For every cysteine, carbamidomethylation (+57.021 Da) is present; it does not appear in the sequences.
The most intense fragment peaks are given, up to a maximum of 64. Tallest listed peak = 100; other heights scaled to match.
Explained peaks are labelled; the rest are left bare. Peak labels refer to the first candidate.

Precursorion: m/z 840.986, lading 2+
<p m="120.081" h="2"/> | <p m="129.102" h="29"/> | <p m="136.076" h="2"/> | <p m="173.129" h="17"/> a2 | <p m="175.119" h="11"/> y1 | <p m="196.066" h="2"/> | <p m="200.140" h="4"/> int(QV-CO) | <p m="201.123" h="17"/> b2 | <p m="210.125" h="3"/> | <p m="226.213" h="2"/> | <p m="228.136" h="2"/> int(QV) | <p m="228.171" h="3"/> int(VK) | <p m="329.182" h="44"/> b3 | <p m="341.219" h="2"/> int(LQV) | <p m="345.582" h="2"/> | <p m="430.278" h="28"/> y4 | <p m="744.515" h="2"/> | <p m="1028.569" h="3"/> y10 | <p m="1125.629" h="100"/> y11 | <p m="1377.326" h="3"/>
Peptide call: SLQVKPSPVLSDGVVR (good, 90%)
PTMs: none
Formula: C74H129N21O23
Theoretical neutral mass: 1679.9570 Da
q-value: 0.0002
Protein match: G-rich sequence factor 1 (Grsf1, Q8C5Q4)
Species: Mus musculus

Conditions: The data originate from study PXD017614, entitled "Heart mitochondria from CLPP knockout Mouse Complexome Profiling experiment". The biological source of the sample is Mus musculus. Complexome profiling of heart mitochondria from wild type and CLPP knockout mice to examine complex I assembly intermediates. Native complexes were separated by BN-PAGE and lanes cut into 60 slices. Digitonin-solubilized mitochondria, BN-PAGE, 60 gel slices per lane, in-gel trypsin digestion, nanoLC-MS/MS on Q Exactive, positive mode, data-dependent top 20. Conditions of this sample: material: heart mitochondria; extract: digitonin, BN-PAGE gel slices. Proteins were cut into peptides with trypsin. The mass spectrometer was Q Exactive. Fragments with a clear isotope pattern were recalculated as singly charged ions.